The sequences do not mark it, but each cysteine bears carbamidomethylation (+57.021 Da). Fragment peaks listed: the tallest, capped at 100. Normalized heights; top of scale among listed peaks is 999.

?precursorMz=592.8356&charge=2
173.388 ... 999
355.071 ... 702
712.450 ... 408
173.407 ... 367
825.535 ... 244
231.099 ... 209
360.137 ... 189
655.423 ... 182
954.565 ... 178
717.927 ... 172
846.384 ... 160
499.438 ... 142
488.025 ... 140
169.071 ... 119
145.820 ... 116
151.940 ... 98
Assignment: TEEIGAIARPK (90%)
Molecular formula: C51H89N15O17
Monoisotopic mass: 1183.6561 Da
Backbone bonds with an ion: 4 of 10
Protein's organism: Ferrimicrobium acidiphilum
Observed mass: 1183.657 Da
Order not shown by the fragments: T1-E2, A6-K11
Fragment matches: 231.099 [b2], 360.137 [b3], 655.423 [y6], 712.450 [y7], 825.535 [y8], 954.565 [y9]

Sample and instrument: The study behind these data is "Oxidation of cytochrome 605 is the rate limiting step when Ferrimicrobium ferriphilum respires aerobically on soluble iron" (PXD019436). The material is from Ferrimicrobium acidiphilum DSM 19497. Sample conditions: run type: fraction series; strain: DSM 19497; material: cells; fraction: basic reverse phase fraction 10. Enzymatic digestion was performed using trypsin. Note that the data were acquired on Orbitrap Fusion with HCD fragmentation.